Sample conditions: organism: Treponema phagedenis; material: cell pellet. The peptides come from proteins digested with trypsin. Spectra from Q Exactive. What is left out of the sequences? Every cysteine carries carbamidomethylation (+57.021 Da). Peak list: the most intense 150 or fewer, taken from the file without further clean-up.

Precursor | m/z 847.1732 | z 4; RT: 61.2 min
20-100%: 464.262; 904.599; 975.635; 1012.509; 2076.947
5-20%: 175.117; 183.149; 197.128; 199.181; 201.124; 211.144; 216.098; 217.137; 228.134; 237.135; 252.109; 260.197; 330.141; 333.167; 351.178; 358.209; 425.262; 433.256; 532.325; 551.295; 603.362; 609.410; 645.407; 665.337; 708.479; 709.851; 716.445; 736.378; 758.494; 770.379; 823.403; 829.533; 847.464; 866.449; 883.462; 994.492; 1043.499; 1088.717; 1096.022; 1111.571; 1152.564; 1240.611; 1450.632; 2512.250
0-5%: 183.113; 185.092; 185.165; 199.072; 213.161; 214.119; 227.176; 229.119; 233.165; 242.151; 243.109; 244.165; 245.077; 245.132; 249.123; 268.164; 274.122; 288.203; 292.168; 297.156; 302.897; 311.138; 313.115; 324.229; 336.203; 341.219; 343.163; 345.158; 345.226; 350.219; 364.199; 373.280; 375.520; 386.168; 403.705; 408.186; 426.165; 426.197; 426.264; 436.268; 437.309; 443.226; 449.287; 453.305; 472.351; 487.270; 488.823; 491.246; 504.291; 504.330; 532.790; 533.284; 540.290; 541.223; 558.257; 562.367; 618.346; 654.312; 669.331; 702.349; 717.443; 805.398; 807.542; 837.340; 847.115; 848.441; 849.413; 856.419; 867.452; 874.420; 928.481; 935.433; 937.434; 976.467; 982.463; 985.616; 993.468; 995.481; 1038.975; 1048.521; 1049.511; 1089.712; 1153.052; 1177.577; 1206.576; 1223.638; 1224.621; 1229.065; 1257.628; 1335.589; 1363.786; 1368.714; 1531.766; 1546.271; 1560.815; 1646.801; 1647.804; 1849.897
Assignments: 175.117 y1 +R, 425.262 y3 +IH, 540.290 y4 +D, 669.331 y5 +E, 770.379 y6 +T, 883.462 y7 +I, 1012.509 y8 +E, 1111.571 y9 +V, 1240.611 y10 +E, 1368.714 y11 +K, 1531.766 y12 +Y, 1646.801 y13 +D, 2076.947 y17, 1038.975 y17(2+), 216.098 b2 +SQ, 330.141 b3 +N, 443.226 b4 +L, 558.257 b5 +D, 994.492 y8-18, 995.481 y8-17, 199.072 b2-17, 313.115 b3-17, 426.197 b4-17, 541.223 b5-17, 654.312 b6-17, 324.229 internal-PIL, 341.219 internal-LIN, 343.163 internal-NLD, 437.309 internal-PILI, 426.264 y3 M+1, 1647.804 y13 M+1
Possible peptides:
* SQNLDITTPILINNSDDYKEVEITEDIHR: 99%
Theoretical neutral mass: 3384.6685 Da
Mass error: -1.4 ppm
Backbone bonds with an ion: 17 of 28
Neutral mass: 3384.664 Da
Order not fixed by the main ion series: S1-Q2, I6-I12, N13-D16, I27-H28
Looks chimeric with: LMDEYDFYLQTEK (2+, m/z 847.89): 245.132 b2, 618.346 y5, 928.481 y7, 1043.499 y8, 1206.576 y9, 1450.632 y11